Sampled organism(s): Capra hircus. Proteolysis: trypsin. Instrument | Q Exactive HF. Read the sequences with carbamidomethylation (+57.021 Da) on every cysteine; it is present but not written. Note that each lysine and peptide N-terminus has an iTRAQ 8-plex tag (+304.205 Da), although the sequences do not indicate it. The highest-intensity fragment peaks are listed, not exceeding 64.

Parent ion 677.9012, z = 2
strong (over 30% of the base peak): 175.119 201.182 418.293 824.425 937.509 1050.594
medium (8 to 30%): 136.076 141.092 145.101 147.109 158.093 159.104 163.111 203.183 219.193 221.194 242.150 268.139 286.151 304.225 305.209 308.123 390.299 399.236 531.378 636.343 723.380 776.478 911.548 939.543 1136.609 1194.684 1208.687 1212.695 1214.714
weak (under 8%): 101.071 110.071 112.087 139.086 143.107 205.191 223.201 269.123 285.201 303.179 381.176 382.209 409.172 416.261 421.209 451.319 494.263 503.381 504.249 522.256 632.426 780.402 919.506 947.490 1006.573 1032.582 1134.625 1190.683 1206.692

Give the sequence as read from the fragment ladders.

With a charge of 2+, the precursor at m/z 677.9012 amounts to 1353.788 Da as a neutral molecule.

y series, C-terminal residue first, counted from water plus a proton (19.018):
y1 175.119: +156.101 = R
y2 303.179: +128.060 = Q
y3 416.261: +113.082 = L/I
y5 636.343: +220.082 = a mass that would fit G + Y
y6 723.380: +87.037 = S
y7 824.425: +101.045 = T
y8 937.509: +113.084 = L/I
The whole peptide (MH+) lies 417.29 above the last y ion, matching L/I with the terminal +304.21

With a proton (1.007) as the starting point, the b ladder from the N-terminus reads:
b1 418.293: +417.286 = L/I with the terminal +304.21
b2 531.378: +113.085 = L/I
b3 632.426: +101.048 = T
b5 776.478: +144.052 = a mass that would fit G + S
b6 939.543: +163.065 = Y
What is left from the last b ion to MH+ less water: 397.24 = an unresolved gap

Between the cleavages of b 776.478 and y 636.343, by the precursor mass: 57.02 = G

For the matched peptide, LLTSGYLQR, the calculated mass is 1353.792 Da. Note that the steps do not separate L from I.

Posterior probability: 0.99
Labelled peaks: [(175.119, "y1+ +R"), (303.179, "y2+ +Q"), (416.261, "y3+ +L"), (636.343, "y5+ +GY"), (723.380, "y6+ +S"), (824.425, "y7+ +T"), (937.509, "y8+ +L"), (418.293, "b1+ +L"), (531.378, "b2+ +L"), (632.426, "b3+ +T"), (776.478, "b5+ +SG"), (939.543, "b6+ +Y"), (158.093, "y1-NH3+"), (286.151, "y2-NH3+"), (399.236, "y3-NH3+"), (919.506, "y8-H2O+"), (390.299, "a1+"), (503.381, "a2+"), (911.548, "a6+"), (242.150, "LQ internal"), (308.123, "SGY internal"), (409.172, "TSGY internal"), (421.209, "SGYL internal"), (101.071, "imm(Q)"), (112.087, "imm(R-NH3)"), (136.076, "imm(Y)")]